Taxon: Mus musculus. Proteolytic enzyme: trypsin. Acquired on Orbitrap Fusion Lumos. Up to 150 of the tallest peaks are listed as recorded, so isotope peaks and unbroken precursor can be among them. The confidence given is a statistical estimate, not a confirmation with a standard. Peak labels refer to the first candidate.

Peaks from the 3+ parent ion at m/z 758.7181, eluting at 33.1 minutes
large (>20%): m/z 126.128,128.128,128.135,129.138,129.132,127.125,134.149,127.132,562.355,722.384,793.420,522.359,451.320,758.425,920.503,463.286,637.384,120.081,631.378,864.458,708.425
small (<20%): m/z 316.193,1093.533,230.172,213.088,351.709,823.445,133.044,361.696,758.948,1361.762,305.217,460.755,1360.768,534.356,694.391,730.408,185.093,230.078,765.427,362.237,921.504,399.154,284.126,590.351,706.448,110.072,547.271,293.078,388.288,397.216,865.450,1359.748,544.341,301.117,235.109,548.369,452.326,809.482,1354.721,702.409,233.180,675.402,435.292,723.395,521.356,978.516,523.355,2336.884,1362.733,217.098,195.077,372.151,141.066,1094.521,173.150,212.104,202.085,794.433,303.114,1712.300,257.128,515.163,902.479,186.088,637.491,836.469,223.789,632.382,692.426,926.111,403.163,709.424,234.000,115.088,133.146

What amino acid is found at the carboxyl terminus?
Lysine, symbol K.

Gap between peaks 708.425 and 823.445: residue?
Observed difference: 115.020. Matching residue: aspartate (D). Residue mass: 115.027.

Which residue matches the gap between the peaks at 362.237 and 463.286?
With a residue mass of 101.048, threonine (T) matches the gap of 101.049.

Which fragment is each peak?
| m/z | ion |
|---|---|
| 120.08 | immonium F |
| 126.13 | reporter ion |
| 127.13 | reporter ion |
| 127.13 | reporter ion |
| 128.13 | reporter ion |
| 128.14 | reporter ion |
| 129.13 | reporter ion |
| 129.14 | reporter ion |
| 133.04 | immonium C(cam) |
| 133.15 | reporter ion |
| 134.15 | reporter ion |
| 185.09 | int(PD-CO) |
| 186.09 | int(AN) |
| 212.10 | int(NP) |
| 213.09 | int(PD) |
| 230.08 | int(ND) |
| 284.13 | int(PDA) |
| 301.12 | int(AND) |
| 303.11 | int(C(+57.02)AA) |
| 305.22 | whole tag |
| 362.24 | b1 |
| 372.15 | int(AAND) |
| 399.15 | int(PDAD) |
| 435.29 | a2 |
| 451.32 | y1 |
| 452.33 | y1 13C |
| 460.76 | y6²⁺ |
| 463.29 | b2 |
| 522.36 | y2 |
| 534.36 | a3 |
| 544.34 | b3-H2O |
| 562.36 | b3 |
| 637.38 | y3 |
| 694.39 | a4 |
| 708.43 | y4 |
| 709.42 | y4 13C |
| 722.38 | b4 |
| 765.43 | a5 |
| 793.42 | b5 |
| 823.45 | y5 |
| 836.47 | a6 |
| 864.46 | b6 |
| 920.50 | y6 |
| 921.50 | y6 13C |
| 1093.53 | b8 |

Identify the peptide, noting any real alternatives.
(+304.21)-GTVC(+57.02)AANDFNPDADAK(+304.21)
Estimated confidence: confident, 99%

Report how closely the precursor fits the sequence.
Calculated m/z 758.7154 implies an error of +3.6 ppm.